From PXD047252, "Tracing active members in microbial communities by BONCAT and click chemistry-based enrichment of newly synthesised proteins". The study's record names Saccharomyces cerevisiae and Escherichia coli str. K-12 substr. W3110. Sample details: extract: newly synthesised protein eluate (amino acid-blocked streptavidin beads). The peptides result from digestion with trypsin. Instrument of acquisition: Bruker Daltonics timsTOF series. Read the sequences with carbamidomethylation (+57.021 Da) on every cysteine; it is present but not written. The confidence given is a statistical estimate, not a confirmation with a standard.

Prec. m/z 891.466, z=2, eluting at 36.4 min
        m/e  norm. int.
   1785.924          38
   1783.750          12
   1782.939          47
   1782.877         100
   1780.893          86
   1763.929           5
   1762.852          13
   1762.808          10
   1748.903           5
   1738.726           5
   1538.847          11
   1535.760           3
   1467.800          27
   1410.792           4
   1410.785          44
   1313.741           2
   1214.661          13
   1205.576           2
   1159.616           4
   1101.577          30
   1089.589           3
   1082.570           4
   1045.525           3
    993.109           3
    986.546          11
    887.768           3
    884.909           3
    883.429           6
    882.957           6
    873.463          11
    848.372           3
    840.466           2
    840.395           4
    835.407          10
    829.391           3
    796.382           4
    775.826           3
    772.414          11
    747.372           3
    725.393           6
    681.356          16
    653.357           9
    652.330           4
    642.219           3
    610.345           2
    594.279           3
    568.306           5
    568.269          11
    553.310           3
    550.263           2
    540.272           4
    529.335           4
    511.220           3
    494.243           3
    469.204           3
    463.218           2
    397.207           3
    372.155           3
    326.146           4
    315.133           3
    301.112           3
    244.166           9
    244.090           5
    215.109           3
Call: GGEAGPVIDITNEATLPK [99%]
Modifications: none
Cleavage: one end was not made by the enzyme
Peak annotations:
244.090 → b3+
244.166 → y2+
315.133 → b4+
372.155 → b5+
469.204 → b6+
529.335 → y5+
550.263 → b7-H2O+
568.269 → b7+
653.357 → a8+
681.356 → b8+
725.393 → y14-H2O++
772.414 → y7+
796.382 → b9+
873.463 → y8+
882.957 → prec-NH3++
986.546 → y9+
1101.577 → y10+
1214.661 → y11+
1313.741 → y12+
1410.785 → y13+
1467.800 → y14+
1538.847 → y15+